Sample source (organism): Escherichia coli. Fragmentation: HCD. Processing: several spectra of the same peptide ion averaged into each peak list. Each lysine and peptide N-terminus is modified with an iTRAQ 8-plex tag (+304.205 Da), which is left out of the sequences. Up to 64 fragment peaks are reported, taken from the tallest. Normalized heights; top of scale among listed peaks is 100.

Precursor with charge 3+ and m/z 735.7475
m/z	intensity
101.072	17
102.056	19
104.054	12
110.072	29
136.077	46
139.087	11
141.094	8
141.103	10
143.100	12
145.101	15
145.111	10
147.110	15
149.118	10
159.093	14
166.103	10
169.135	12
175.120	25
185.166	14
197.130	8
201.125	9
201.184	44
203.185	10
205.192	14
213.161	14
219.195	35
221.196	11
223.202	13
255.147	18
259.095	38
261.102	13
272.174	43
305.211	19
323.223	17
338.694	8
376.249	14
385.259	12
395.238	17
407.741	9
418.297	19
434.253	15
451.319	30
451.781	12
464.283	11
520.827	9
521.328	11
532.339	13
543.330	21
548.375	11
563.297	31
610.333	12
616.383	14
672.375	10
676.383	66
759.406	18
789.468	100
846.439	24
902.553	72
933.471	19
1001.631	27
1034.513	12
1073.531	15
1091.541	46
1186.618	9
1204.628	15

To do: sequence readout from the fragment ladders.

Precursor record: m/z 735.7475 | charge 3+ | neutral mass 2204.221 Da.

Take water plus a proton (19.018) as the start and read the y series from the C-terminus:
y1 175.120: +156.102 = R
y2 272.174: +97.054 = P
y3 385.259: +113.085 = L/I
y5 543.330: +158.071 = tentatively A + S, or G + T, order unknown
y6 672.375: +129.045 = E
y7 759.406: +87.031 = S
y8 846.439: +87.033 = S
y9 933.471: +87.032 = S
y10 1034.513: +101.042 = T
y11 1091.541: +57.028 = G
y12 1204.628: +113.087 = L/I
Interval from the last y ion to the full peptide (MH+): 1000.60 = an unresolved gap

b series, N-terminal end first, starting from the mass of a proton (1.007):
b1 434.253: +433.246 = E with the terminal +304.21
b2 563.297: +129.044 = E
b3 676.383: +113.086 = L/I
b4 789.468: +113.085 = L/I
b5 902.553: +113.085 = L/I
b6 1001.631: +99.078 = V

So far the sequence reads EELLLVLGTSSSE[158.071 Da]LPR, with masses in place of the unread parts. I and L are not distinguished.

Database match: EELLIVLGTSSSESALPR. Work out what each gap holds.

158.071 = SA (calculated 158.069)
Peptide mass: 2204.221 Da (calculated).

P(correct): 99%
Assignments: 175.120 -> y1, 272.174 -> y2, 385.259 -> y3, 543.330 -> y5, 672.375 -> y6, 759.406 -> y7, 846.439 -> y8, 933.471 -> y9, 1034.513 -> y10, 1091.541 -> y11, 1204.628 -> y12, 434.253 -> b1, 563.297 -> b2, 676.383 -> b3, 789.468 -> b4, 902.553 -> b5, 1001.631 -> b6, 255.147 -> y2-NH3, 1073.531 -> y11-H2O, 1186.618 -> y12-H2O, 185.166 -> int IV-CO, 213.161 -> int IV, 102.056 -> imm(E), 305.211 -> intact tag